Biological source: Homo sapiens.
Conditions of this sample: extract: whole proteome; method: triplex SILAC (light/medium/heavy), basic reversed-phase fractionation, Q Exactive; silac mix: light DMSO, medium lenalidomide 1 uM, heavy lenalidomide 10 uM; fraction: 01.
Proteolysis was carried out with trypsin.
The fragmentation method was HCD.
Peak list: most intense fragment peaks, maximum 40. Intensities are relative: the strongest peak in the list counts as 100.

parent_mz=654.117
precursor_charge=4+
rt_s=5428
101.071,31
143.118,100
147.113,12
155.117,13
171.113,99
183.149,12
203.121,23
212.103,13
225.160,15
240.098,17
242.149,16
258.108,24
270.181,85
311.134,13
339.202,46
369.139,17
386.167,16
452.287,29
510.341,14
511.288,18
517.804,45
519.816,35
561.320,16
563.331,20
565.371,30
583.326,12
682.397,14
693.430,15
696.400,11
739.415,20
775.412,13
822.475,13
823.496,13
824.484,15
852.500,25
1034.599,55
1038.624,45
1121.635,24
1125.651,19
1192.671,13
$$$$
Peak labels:
* 147.113 = y1
* 510.341 = y4
* 823.496 = y7
* 1034.599 = y9
* 517.804 = y9²⁺
* 1121.635 = y10
* 561.320 = y10²⁺
* 1192.671 = y11
* 171.113 = b2
* 270.181 = b3
* 739.415 = b7
* 852.500 = b8
* 143.118 = a2
* 212.103 = int(PN)
* 240.098 = int(QE-H2O)
* 242.149 = int(LQ)
* 258.108 = int(QE)
* 339.202 = int(PLQ)
* 386.167 = int(QEQ)
* 452.287 = int(PLQL)
* 565.371 = int(PLQLI)
* 693.430 = int(PLQLIQ)
* 101.071 = immonium Q
Ranked matches:
- AVVMPLQLIQEQAASPNAEIHILK (prob. 90%)
Modified residues: none
Calculated monoisotopic mass: 2612.4360 Da
Bond coverage: 10 of 23
From protein: Kinesin-like protein KIF22 (KIF22, Q14807)
Residues: 529-552
Protein's organism: Homo sapiens
Stretches of unproven order: A1-V2, M4-Q7, I9-A13, P16-N17, A18-I20, H21-L23